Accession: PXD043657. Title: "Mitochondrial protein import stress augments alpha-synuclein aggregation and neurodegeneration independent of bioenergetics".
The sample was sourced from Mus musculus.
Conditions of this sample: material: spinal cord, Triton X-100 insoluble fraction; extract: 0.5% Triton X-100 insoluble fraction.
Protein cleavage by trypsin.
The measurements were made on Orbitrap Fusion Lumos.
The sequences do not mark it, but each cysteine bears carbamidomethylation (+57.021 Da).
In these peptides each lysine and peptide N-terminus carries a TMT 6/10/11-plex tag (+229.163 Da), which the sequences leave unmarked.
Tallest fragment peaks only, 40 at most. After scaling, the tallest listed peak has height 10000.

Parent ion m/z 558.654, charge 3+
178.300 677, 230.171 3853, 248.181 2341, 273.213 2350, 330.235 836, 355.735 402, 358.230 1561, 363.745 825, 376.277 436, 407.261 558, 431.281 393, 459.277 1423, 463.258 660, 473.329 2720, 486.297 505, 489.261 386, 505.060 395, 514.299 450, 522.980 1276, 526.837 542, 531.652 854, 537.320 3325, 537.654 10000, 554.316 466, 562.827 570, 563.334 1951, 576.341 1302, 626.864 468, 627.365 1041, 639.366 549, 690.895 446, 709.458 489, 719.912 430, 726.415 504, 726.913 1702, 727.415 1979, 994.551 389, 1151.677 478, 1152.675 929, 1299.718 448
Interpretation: QTPM[Oxidation]ASSPRPK (high)
Modified residues: oxidation on M4
Formula: C66[13C]8H126N18[15N]2O21S
Intensity explained: 35%
Protein: Heterochromatin protein 1-binding protein 3 (Hp1bp3, Q3TEA8)
Fragment annotation: 230.171 -> cleaved tag, 330.235 -> a(1), 358.230 -> b(1), 363.745 -> y(4)++, 376.277 -> y(1), 407.261 -> y(5)++, 431.281 -> a(2), 459.277 -> b(2), 473.329 -> y(2), 486.297 -> y(7)++, 537.320 -> precursor-CH4SO+++, 639.366 -> b(4)-CH4SO, 709.458 -> y(4)-NH3, 1151.677 -> y(9)-CH4SO